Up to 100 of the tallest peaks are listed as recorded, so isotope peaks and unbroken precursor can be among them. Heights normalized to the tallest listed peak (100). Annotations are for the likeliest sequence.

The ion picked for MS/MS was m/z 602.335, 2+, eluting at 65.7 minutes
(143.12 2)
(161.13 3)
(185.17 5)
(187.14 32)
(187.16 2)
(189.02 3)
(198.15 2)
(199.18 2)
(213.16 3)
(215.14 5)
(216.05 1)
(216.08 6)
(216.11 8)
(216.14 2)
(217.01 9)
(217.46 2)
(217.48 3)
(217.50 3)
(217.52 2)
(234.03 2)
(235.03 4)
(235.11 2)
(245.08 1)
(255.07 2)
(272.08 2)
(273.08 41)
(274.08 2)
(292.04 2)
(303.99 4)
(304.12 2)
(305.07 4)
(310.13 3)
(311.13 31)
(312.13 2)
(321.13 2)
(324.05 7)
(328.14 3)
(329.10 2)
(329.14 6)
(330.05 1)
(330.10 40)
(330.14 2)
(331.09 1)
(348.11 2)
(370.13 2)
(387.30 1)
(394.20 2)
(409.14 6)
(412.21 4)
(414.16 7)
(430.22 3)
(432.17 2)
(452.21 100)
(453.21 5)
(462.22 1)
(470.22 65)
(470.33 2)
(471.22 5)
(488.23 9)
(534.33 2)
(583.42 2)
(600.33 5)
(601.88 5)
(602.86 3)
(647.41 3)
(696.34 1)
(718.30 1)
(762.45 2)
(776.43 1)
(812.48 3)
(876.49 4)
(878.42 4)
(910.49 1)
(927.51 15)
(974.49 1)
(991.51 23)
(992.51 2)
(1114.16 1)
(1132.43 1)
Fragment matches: y5 at 600.33, y7 at 878.42, y8 at 991.51, b2 at 213.16, y8-NH3 at 974.49, a2 at 185.17, y8 iso1 at 992.51
Call: LVIYDPNELK, 85%
Monoisotopic mass: 1202.6547 Da; Explained intensity: 8%; Bonds covered: 3 of 9; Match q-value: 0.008; Protein's organism: Danio rerio; Order not fixed by the main ion series: L1-V2, Y4-D5, P6-K10

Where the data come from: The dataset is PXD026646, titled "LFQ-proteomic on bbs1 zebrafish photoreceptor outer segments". Organism: Danio rerio. Conditions of this sample: material: photoreceptor outer segments (retina); genotype: wild type sibling; time: adult, 5 months; extract: sucrose gradient enriched outer segments. Proteins were subjected to digestion with trypsin. MS2 spectra: HCD, acquired on Q Exactive HF.